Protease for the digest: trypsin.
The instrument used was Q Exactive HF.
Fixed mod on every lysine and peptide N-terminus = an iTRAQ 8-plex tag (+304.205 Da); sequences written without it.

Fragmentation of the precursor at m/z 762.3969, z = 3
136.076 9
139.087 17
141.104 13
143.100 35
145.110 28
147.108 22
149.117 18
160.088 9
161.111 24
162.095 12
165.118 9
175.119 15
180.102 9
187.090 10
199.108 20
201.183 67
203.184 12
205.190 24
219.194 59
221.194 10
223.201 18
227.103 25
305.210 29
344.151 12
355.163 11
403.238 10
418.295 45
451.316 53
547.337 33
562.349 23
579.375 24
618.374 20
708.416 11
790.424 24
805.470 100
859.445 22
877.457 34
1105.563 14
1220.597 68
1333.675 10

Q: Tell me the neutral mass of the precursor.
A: The m/z less the proton mass (1.00728), all multiplied by 3, is 2284.169 Da.

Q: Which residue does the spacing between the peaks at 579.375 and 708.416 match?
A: The distance between the peaks is 129.041, which fits the residue mass of glutamate (E), 129.043.

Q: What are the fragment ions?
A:
451.316	y1
579.375	y2
708.416	y3
805.470	y4
403.238	y4++
418.295	b1
547.337	b2
618.374	b3
790.424	b5
877.457	b6
1105.563	b8
1220.597	b9
1333.675	b10
562.349	y2-NH3
859.445	b6-H2O
199.108	internal PE-CO
227.103	internal PE
305.210	intact tag

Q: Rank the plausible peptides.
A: LEAGDSIDDLM[+15.9949]PEQK
Confidence: 99%

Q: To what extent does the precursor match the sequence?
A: A theoretical m/z of 762.3979 puts the error at -1.3 ppm.